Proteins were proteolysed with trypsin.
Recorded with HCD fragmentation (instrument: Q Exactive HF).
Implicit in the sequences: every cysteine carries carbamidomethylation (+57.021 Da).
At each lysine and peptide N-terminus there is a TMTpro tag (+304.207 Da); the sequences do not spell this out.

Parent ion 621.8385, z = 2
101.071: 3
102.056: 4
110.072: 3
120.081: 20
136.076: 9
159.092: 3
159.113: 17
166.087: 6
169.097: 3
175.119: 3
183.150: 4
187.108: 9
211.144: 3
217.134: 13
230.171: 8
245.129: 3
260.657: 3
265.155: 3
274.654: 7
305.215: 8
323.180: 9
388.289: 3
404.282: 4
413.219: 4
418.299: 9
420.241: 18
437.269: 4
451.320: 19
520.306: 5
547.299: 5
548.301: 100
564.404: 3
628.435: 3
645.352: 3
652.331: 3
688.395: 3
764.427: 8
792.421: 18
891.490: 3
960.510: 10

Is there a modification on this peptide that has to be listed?
Nope.

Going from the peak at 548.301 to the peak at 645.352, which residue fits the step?
A difference of 97.051 is observed; it matches proline (P), residue mass 97.053.

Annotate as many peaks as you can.
101.07 immonium Q, 120.08 immonium F, 159.11 int. VS-CO, 166.09 y1, 169.10 int. VS-H2O, 187.11 int. VS, 217.13 int. PF-CO, 245.13 int. PF, 265.16 y2, 305.22 intact tag, 420.24 b1, 520.31 a2, 548.30 b2, 645.35 b3, 764.43 a4, 792.42 b4, 891.49 b5, 960.51 b6-H2O

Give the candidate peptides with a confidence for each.
DQPFVSVF (secure)